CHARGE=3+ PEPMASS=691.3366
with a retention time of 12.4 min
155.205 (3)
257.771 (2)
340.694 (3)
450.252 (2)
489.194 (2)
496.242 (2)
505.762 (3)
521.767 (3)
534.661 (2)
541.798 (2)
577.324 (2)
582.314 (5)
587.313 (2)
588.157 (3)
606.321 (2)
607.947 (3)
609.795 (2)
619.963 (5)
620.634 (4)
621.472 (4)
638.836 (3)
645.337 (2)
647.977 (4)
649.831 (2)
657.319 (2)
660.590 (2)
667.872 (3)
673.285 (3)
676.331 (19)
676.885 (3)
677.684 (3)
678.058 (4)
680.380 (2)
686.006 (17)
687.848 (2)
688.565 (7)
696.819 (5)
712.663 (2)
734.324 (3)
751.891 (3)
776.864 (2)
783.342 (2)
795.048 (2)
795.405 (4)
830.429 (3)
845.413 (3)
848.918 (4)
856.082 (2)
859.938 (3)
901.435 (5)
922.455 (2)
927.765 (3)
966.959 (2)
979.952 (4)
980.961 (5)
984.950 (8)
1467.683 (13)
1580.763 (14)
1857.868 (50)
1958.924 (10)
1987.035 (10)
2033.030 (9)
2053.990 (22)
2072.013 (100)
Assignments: -
Sequences that fit: none found

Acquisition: Cleavage enzyme: trypsin. Mass spectrometer: timsTOF Pro. Fragmentation method: CID.